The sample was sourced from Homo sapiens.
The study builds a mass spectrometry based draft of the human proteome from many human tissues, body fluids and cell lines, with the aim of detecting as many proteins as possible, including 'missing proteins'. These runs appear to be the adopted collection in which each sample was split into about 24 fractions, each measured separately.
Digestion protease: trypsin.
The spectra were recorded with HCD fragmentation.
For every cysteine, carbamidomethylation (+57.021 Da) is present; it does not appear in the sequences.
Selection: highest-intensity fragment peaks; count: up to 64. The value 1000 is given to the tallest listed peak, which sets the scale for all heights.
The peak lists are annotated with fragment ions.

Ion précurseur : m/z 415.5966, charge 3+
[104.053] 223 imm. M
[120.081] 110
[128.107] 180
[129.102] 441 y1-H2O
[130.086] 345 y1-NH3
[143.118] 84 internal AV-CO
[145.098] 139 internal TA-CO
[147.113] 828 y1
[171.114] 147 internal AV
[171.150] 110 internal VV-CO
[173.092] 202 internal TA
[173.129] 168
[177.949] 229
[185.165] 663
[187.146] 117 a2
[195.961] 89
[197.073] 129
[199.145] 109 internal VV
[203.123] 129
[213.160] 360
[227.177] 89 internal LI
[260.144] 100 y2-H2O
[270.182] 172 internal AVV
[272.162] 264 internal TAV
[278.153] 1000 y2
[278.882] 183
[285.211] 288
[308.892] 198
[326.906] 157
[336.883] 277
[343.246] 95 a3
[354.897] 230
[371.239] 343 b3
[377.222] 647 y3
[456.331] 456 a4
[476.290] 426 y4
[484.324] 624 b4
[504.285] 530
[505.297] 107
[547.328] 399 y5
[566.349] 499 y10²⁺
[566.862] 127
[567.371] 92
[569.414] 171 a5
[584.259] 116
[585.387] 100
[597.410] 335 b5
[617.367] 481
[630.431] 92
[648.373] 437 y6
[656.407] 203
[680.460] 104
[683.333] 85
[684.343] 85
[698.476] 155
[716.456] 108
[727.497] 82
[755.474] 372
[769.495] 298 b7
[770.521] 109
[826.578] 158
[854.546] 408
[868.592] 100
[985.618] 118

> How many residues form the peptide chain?
Residue count: 11.

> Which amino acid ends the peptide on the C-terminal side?
K, that is, lysine.

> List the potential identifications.
ITRLITAVVMK
How sure: 0.99

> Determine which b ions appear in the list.
b3, b4, b5 and b7.